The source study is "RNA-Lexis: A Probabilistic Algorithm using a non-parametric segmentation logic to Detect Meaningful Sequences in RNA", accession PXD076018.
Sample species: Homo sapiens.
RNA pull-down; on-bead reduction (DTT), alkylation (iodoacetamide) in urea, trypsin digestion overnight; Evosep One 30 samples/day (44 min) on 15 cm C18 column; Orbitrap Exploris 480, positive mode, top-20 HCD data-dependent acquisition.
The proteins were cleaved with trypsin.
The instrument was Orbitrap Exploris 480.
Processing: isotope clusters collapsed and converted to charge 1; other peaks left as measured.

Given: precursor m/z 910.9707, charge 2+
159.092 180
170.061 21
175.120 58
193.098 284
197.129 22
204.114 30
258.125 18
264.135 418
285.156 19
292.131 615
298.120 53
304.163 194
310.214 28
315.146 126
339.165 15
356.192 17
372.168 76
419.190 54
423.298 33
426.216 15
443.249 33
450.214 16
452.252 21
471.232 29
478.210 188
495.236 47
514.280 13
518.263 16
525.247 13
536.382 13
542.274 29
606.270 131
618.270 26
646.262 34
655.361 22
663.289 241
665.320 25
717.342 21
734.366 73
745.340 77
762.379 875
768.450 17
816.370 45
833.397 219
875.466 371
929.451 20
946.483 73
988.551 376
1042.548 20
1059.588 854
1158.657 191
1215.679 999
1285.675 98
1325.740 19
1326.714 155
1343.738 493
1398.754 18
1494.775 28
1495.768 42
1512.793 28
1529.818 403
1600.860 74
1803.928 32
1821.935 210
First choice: [Carbamidomethyl]-YAWQGVALLPFVDER [0.65] or another sequence or form [0.35]
Precursor neutral mass: 1819.927 Da
Fragment matches: 175.12 y1, 304.16 y2, 419.19 y3, 518.26 y4, 762.38 y6, 875.47 y7, 988.55 y8, 1059.59 y9, 1158.66 y10, 1215.68 y11, 1343.74 y12, 1529.82 y13, 1600.86 y14, 292.13 b2, 478.21 b3, 606.27 b4, 663.29 b5, 833.40 b7, 946.48 b8, 1326.71 y12-NH3, 1512.79 y13-NH3, 646.26 b5-NH3, 745.34 b6-NH3, 816.37 b7-NH3, 929.45 b8-NH3, 1042.55 b9-NH3, 1285.68 b11-H2O, 193.10 a1, 264.14 a2, 450.21 a3, 258.13 internal AW, 285.16 internal QGV, 315.15 internal WQ, 356.19 internal QGVA, 372.17 internal WQG, 159.09 immonium W